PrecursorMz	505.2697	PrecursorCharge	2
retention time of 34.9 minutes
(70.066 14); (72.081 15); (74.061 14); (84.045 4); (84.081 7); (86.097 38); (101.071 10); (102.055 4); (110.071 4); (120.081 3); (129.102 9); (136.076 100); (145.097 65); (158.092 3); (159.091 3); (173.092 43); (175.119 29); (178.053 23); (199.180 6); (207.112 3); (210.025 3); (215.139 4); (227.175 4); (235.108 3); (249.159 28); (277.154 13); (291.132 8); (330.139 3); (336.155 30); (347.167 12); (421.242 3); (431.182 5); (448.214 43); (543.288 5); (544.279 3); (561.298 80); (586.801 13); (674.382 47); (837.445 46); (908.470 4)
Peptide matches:
1. TAYLLTGDR [99%]
Modified residues: none
Intensity explained: 82%
Backbone bonds with an ion: 6 of 8
Protein's organism: Amycolatopsis mediterranei
Explained peaks: a(1) (74.061); imm(L/I) (86.097); imm(Y) (136.076); a(2) (145.097); y(1)-NH3 (158.092); b(2) (173.092); y(1) (175.119); internal LL-CO (199.180); internal AY-CO (207.112); internal LT (215.139); internal LL (227.175); internal AY (235.108); internal YL-CO (249.159); internal YL (277.154); y(3)-NH3 (330.139); b(3) (336.155); y(3) (347.167); y(4) (448.214); y(5)-H2O (543.288); y(5) (561.298); y(6) (674.382); y(7) (837.445)

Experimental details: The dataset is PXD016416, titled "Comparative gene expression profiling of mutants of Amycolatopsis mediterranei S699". The biological source of the sample is Amycolatopsis mediterranei S699. Proteome profiling compares wild type Amycolatopsis mediterranei S699 with the mutant DCO#34, which produces 24-desmethylrifamycin B, at 42 h and 96 h of growth to study how rifamycin and its analog are made. A strain that does not produce the analog serves as negative control. The sample: material: cells. The proteins were cleaved with trypsin. The mass spectrometer used for acquisition was Q Exactive.